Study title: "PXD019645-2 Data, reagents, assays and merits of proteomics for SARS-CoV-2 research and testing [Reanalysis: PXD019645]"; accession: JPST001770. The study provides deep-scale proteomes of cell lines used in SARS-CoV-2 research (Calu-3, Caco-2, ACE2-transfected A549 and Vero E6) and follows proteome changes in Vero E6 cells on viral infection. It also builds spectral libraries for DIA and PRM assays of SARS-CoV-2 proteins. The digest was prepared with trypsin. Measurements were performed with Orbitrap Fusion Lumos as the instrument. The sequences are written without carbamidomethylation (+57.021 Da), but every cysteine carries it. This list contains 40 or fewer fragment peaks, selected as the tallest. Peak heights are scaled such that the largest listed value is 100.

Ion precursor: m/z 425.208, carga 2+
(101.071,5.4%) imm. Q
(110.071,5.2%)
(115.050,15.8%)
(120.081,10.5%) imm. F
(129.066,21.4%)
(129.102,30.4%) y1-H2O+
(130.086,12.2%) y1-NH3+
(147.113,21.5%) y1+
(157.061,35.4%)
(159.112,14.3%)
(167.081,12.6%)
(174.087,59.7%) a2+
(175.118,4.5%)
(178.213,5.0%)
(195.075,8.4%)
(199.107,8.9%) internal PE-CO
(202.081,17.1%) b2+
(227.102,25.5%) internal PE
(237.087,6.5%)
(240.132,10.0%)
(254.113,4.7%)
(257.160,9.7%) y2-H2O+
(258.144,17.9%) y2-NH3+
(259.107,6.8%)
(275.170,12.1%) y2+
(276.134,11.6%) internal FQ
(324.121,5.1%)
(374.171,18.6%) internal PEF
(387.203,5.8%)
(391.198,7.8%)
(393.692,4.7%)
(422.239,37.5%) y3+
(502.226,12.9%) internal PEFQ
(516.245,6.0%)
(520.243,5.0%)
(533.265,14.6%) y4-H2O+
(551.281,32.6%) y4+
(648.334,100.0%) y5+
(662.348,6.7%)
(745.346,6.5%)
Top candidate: NSPEFQK
Assignment confidence: near certain, 99%
Mods: none | Formula: C37H56N10O13 | Calculated monoisotopic mass: 848.4028 Da | Share of listed intensity explained: 70% | Cleavages seen: 5 of 6 | Observed mass: 848.401 Da